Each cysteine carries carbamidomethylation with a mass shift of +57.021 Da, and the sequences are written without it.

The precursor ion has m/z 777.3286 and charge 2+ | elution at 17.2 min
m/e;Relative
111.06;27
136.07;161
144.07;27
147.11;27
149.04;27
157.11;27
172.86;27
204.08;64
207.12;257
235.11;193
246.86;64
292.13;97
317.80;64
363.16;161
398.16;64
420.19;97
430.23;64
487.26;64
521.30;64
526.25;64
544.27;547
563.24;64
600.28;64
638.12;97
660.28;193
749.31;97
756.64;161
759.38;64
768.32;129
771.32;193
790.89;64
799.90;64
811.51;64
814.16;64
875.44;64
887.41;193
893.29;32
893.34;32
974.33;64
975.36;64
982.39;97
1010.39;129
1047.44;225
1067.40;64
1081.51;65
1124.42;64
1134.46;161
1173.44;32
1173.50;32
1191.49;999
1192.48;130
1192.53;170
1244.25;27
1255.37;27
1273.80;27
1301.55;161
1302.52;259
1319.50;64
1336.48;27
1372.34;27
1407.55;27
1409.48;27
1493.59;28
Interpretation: AYQGSCDEVGGPDAK (secure)
Modified residues: only the fixed ones
Formula: C63H96N18O26S
Calculated monoisotopic mass: 1552.6464 Da
Error: -2.4 ppm
Bond coverage: 9 of 14
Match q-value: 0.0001
Stretches of unproven order: A1-Y2, D7-V9, P12-A14
Identified fragments:
immonium Y 136.07
y1 147.11
a2 207.12
b2 235.11
b3 363.16
b4 420.19
y4 430.23
y6 544.27
y13(2+) 660.28
parent-H2O(2+) 768.32
y9 887.41
a9 982.39
b9 1010.39
y10 1047.44
b10 1067.40
b11 1124.42
y11 1134.46
y12-H2O 1173.50
y12 1191.49
y13-H2O 1301.55
y13-NH3 1302.52
b13-NH3 1319.50
b14 1407.55

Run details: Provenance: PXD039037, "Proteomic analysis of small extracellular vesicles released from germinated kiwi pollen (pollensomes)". Source organism: Actinidia chinensis. Digested with trypsin. The measurements were made on TripleTOF 6600.